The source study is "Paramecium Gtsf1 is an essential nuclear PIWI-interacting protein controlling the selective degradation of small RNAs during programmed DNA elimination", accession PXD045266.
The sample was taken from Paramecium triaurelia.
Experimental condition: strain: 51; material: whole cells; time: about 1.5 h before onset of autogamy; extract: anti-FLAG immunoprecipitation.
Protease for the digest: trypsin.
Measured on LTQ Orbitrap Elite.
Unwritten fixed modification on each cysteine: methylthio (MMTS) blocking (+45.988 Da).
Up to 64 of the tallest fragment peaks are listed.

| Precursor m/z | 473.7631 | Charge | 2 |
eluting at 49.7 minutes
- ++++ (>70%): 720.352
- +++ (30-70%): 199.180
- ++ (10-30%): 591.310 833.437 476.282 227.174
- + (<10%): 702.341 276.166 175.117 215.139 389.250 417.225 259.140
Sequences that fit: {"LIEDSLTR": "99%"}
Mods: none; Elemental formula: C40H71N11O15; Calculated monoisotopic mass: 945.5131 Da; Precursor error: -1.5 ppm; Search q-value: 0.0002; Precursor neutral mass: 945.512 Da; Order not fixed by the main ion series: none
Fragment annotation:
175.12  y1
199.18  a2
215.14  int LT
227.17  b2
259.14  y2-NH3
276.17  y2
389.25  y3
417.23  y7++
476.28  y4
591.31  y5
702.34  y6-H2O
720.35  y6
833.44  y7